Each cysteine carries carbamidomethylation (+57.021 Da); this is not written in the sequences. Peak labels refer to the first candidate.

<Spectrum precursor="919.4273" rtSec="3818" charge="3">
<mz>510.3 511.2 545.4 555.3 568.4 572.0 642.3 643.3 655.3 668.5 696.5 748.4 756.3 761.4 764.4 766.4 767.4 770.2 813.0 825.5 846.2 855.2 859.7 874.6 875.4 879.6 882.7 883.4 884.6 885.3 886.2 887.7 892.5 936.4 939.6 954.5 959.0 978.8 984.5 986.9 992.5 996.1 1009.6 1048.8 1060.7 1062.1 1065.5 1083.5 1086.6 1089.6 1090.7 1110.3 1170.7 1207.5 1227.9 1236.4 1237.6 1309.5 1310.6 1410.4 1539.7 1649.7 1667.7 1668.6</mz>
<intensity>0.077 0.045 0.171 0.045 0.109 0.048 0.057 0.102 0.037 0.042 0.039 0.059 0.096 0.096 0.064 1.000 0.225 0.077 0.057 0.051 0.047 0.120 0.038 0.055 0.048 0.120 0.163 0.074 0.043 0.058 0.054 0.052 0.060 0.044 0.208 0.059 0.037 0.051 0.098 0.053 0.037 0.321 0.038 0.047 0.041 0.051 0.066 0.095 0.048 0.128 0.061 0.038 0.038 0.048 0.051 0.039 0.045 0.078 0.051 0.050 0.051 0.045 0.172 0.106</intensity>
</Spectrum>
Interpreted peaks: y11(2+) at 545.4 | y6 at 568.4 | y8-H2O at 748.4 | b14-H2O(2+) at 761.4 | b7 at 764.4 | y8 at 766.4 | y8 13C at 767.4 | y9 at 879.6 | b16(2+) at 882.7 | b9 at 936.4 | b17(2+) at 939.6 | b18(2+) at 996.1 | b10 at 1065.5 | y11 at 1089.6 | y11 13C at 1090.7 | b23(2+) at 1207.5 | b12 at 1309.5 | b12 13C at 1310.6 | b14 at 1539.7 | b15 at 1667.7 | b15 13C at 1668.6
Best candidate: FPEEGGFGDEDETEQPLLPTPGAAPR, 0.90
Modified residues: none
Chemical formula: C121H178N30O44
Theoretical neutral mass: 2755.2613 Da
Share of listed intensity explained: 58%
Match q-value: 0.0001
Stretches of unproven order: F1-F7, G8-D9, D11-E12, T13-E14, P19-T20, P21-A23, A24-R26

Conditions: Species listed for the study: Mus musculus and Rattus norvegicus. Sample details: material: brain membrane fraction; genotype: NRX3 knockout; treatment: affinity purification with anti-NRX3; method: Orbitrap Elite, CID top10. The proteins were cleaved with trypsin. Which fragmentation method? CID. Fragment tolerance: 0.5 m/z.